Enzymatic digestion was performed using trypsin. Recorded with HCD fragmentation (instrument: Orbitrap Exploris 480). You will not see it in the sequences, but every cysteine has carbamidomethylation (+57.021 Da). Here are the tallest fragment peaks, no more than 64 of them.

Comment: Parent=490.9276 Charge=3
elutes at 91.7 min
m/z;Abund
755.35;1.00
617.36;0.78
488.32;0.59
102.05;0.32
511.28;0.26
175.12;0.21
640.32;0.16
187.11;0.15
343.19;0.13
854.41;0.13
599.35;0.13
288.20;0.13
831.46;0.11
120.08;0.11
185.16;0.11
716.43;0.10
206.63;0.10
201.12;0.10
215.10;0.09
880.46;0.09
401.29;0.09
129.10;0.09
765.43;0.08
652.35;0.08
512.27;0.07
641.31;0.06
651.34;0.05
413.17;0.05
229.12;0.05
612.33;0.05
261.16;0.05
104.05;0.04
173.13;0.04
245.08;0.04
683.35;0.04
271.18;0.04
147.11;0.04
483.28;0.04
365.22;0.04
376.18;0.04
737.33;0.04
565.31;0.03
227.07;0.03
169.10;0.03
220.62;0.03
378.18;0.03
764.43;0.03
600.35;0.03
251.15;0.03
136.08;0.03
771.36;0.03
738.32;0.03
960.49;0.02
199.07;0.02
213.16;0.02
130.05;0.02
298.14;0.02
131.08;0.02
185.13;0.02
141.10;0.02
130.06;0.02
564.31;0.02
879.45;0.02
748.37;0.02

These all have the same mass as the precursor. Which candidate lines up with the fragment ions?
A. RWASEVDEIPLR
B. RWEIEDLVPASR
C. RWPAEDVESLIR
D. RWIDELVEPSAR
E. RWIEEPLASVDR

C: RWPAEDVESLIR.

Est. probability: 0.99
Assignments: 755.35 b6 | 617.36 y5 | 488.32 y4 | 102.05 imm. E | 511.28 b4 | 175.12 y1 | 640.32 b5 | 187.11 internal DV-CO | 343.19 b2 | 854.41 b7 | 599.35 y5-H2O | 288.20 y2 | 831.46 y7 | 716.43 y6 | 201.12 internal SL | 215.10 internal DV | 401.29 y3 | 413.17 internal PAED | 229.12 internal VE | 612.33 a5 | 173.13 internal SL-CO | 245.08 internal ED | 271.18 y2-NH3 | 483.28 a4 | 737.33 b6-H2O | 227.07 internal ED-H2O | 169.10 internal PA | 220.62 b3++ | 378.18 b6++ | 738.32 b6-NH3 | 960.49 y8 | 298.14 internal PAE | 141.10 internal PA-CO